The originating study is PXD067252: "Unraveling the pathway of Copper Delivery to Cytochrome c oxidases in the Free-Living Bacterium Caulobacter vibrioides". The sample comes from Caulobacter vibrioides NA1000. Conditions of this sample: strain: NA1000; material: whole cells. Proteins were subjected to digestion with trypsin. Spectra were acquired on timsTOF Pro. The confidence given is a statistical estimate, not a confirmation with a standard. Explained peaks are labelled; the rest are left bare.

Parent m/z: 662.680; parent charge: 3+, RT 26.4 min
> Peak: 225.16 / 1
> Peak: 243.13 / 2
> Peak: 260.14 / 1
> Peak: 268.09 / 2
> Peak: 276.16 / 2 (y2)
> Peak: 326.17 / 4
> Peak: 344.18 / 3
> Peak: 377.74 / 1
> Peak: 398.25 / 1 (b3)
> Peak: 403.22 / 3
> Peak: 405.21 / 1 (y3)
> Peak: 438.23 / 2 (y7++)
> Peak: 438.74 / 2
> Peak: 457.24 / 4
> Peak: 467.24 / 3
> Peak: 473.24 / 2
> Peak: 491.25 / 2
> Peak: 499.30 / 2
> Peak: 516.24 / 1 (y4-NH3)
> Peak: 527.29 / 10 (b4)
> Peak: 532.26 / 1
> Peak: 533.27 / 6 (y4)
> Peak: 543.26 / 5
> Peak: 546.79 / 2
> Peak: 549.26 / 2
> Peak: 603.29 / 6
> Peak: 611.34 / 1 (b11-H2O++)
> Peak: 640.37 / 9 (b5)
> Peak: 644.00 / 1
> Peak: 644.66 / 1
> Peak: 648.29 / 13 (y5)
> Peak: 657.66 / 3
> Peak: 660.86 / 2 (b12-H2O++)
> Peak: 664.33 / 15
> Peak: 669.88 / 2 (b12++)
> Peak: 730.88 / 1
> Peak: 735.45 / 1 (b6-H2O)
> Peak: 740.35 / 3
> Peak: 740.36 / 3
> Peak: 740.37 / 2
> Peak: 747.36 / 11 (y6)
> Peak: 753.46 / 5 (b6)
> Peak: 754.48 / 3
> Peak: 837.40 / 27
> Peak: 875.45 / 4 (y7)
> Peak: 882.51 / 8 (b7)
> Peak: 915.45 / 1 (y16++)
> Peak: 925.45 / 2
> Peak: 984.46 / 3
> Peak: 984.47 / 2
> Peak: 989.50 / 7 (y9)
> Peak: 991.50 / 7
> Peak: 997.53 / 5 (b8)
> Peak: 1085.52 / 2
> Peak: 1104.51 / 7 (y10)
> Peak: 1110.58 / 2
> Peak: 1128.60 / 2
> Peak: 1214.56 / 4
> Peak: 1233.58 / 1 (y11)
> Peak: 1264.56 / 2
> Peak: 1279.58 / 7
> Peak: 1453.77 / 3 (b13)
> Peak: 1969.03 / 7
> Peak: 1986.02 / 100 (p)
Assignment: RQIEILEDGGKVDQETR, 0.99
Theoretical neutral mass: 1985.0178 Da
Explained intensity: 58%
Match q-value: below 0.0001
Taxon: Caulobacter vibrioides
Residues whose order the peaks leave open: Q2-I3, T16-R17